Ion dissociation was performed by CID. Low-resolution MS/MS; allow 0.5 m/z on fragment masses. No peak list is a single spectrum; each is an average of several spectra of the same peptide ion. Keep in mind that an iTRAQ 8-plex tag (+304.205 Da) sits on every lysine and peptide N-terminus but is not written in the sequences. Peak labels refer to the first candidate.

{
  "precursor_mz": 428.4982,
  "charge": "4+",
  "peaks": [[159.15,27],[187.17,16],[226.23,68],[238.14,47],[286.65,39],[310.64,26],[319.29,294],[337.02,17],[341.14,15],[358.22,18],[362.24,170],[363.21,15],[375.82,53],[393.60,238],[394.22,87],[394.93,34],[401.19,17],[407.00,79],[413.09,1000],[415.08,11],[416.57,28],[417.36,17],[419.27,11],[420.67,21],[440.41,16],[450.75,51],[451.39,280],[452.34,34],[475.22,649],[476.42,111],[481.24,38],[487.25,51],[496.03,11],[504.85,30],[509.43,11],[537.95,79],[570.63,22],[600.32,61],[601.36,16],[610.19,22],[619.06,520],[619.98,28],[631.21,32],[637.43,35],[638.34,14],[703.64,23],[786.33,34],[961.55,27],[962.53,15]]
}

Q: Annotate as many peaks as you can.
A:
- imm. W, 159.15
- y1²⁺, 226.23
- y2²⁺, 319.29
- b1, 362.24
- b1 iso1, 363.21
- y3²⁺, 375.82
- y1, 451.39
- y1 iso1, 452.34
- b2, 475.22
- b2 iso1, 476.42
- b6²⁺, 481.24
- y5²⁺, 504.85
- b7²⁺, 537.95
- y6²⁺, 570.63
- y7²⁺, 619.06
- y2, 637.43
- y2 iso1, 638.34
- b6, 961.55
- b6 iso1, 962.53

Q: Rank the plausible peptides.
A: {"GIPMEELWK": "confident, 99%"}